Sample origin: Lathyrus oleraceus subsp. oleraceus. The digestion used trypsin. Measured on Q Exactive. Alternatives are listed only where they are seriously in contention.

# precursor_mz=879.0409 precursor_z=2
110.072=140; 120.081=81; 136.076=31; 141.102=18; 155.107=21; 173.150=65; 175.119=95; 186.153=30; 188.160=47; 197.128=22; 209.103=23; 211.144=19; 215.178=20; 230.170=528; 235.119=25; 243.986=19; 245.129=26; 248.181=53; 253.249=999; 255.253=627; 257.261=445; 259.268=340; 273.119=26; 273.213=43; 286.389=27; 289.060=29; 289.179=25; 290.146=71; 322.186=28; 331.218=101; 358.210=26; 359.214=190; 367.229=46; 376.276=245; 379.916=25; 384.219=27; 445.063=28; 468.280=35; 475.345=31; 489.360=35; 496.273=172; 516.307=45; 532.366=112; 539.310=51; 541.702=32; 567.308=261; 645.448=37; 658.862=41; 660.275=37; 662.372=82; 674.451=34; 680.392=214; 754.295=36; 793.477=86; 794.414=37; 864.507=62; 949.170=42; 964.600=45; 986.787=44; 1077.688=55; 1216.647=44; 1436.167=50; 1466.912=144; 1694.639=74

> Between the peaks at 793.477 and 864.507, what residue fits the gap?
They sit 71.030 apart, and that matches alanine (A) (residue mass 71.037).

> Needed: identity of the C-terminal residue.
K, lysine.

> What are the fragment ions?
y1 +K[+229.1629]: 376.28
y2 +V: 475.35
y3 +G: 532.37
y4 +L: 645.45
y7 +AFT: 964.60
y8 +L: 1077.69
b1 +[+229.1629]-E: 359.21
b2 +H: 496.27
b3 +A: 567.31
b4 +L: 680.39
b5 +L: 793.48
b6 +A: 864.51
a1: 331.22
a2: 468.28
a3: 539.31
int(HAL): 322.19
immonium H: 110.07
immonium F: 120.08
tag ion: 230.17

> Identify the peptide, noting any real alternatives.
[+229.1629]-EHALLAFTLGVK[+229.1629], probability 99%

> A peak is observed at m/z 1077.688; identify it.
m/z 1077.688 represents y8, namely the last 8 residues (LAFTLGVK), charge 1+.

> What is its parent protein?
Elongation factor 1-alpha (Q41011, Pisum sativum), residues 135 to 146 (shared; other genes: 8).

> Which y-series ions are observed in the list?
y1, y2, y3, y4, y7 and y8.